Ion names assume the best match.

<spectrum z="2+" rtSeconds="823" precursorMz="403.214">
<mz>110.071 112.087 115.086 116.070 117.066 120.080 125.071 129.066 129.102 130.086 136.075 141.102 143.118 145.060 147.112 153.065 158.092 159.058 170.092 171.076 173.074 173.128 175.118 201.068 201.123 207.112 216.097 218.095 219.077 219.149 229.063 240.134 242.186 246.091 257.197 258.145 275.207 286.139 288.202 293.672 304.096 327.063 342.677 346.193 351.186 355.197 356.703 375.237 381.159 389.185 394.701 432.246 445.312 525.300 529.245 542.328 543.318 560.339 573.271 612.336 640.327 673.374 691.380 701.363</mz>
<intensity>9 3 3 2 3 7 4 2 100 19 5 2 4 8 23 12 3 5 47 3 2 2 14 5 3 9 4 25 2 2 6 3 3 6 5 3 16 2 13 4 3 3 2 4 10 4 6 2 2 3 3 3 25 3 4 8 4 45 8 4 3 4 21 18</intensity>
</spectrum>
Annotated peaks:
ion	m/z
y1 +K	147.112
y2 +K	275.207
y4 +GL	445.312
y5 +D	560.339
y6 +M	691.380
y6^2	346.193
b2 +NM	246.091
y1-H2O	129.102
y1-NH3	130.086
y2-H2O	257.197
y5-H2O	542.328
y5-NH3	543.318
y6-H2O	673.374
b2-NH3	229.063
a2	218.095
precursor-NH3^2	394.701
DGL internal	286.139
MDG internal	304.096
Possible identities: {"NMDGLKK": "99%"}
Modified residues: none
Monoisotopic mass: 804.4164 Da
Bond coverage: 5 of 6
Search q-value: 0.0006
From protein: Signal recognition particle 14 kDa protein (SRP14, P37108)
Residues: 90-96
Taxon: Homo sapiens
Observed mass: 804.413 Da
Termini: one end was not made by the enzyme

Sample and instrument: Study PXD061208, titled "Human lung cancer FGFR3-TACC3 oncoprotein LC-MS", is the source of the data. The sample under study is from Homo sapiens. Recorded for this sample: strain: A549; material: cell lysate immunoprecipitate; genotype: FGFR3 overexpression; extract: anti-FLAG immunoprecipitation. Proteins were proteolysed with trypsin. MS instrument: Orbitrap Exploris 480 | fragmentation: HCD.